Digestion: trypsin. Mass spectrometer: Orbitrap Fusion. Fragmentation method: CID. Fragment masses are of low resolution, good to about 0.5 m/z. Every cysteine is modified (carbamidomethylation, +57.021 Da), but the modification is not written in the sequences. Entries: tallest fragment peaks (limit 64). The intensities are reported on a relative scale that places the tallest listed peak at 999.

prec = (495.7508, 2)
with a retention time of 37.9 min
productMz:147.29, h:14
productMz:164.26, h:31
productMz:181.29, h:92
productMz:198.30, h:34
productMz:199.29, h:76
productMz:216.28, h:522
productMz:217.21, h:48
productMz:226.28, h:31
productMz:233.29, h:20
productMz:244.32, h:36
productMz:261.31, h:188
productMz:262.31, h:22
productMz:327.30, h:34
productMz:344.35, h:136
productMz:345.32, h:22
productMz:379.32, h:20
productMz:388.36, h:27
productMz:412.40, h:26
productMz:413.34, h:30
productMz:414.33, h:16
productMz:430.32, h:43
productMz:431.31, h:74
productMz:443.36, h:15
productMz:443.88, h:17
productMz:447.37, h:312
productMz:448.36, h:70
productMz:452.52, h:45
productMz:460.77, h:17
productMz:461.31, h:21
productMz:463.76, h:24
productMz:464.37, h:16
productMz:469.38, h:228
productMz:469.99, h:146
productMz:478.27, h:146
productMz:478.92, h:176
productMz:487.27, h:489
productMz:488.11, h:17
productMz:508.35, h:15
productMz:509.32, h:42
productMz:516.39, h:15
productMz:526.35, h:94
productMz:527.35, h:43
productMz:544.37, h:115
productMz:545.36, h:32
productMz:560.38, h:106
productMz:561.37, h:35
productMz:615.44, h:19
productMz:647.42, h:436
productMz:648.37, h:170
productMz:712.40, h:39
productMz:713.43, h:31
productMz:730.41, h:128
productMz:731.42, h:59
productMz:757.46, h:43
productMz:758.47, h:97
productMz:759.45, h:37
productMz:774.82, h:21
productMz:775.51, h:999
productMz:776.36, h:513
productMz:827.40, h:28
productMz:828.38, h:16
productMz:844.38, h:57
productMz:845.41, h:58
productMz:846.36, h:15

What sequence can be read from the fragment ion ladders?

Neutral precursor mass: 989.487 Da, from m/z 495.7508 at charge 2+.

y series, read from the C-terminus, starting from water plus a proton (19.018):
y2 261.31: +242.29 = perhaps E + L/I, or K/Q + N (order unknown)
y3 447.37: +186.06 = W
y4 560.38: +113.01 = L/I
y5 647.42: +87.04 = S
y6 775.51: +128.09 = K/Q
Step from the final y ion to the whole peptide (MH+): 214.98 = perhaps K/Q + S, or N + T (order unknown)

Here is the b series, read from the N-terminus and starting from a proton (1.007):
b2 216.28: +215.27 = perhaps K/Q + S, or N + T (order unknown)
b3 344.35: +128.07 = K/Q
b4 431.31: +86.96 = S
b5 544.37: +113.06 = L/I
b6 730.41: +186.04 = W
b7 844.38: +113.97 = N
The whole peptide (MH+ - H2O) lies 128.10 above the last b ion, matching K/Q

That gives (215.27 Da)(K/Q)SLWN(K/Q); these steps do not settle the rest. Any L could be I.

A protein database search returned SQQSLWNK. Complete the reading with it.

215.27: SQ, 215.091 by calculation
Calculated mass 989.493 Da; observed 989.487 Da.

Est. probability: 0.99
Fragment annotation: {"198.30": "b2-H2O", "199.29": "b2-NH3", "216.28": "b2", "244.32": "y2-NH3", "261.31": "y2", "327.30": "b3-NH3", "344.35": "b3", "388.36": "y6^2+", "413.34": "b4-H2O", "430.32": "y3-NH3", "431.31": "b4", "447.37": "y3", "448.36": "y3 13C", "452.52": "y7^2+", "526.35": "b5-H2O", "544.37": "b5", "545.36": "b5 13C", "560.38": "y4", "561.37": "y4 13C", "647.42": "y5", "648.37": "y5 13C", "712.40": "b6-H2O", "730.41": "b6", "731.42": "b6 13C", "757.46": "y6-H2O", "758.47": "y6-NH3", "759.45": "y6-NH3 13C", "775.51": "y6", "776.36": "y6 13C", "827.40": "b7-NH3", "828.38": "b7-NH3 13C", "844.38": "b7"}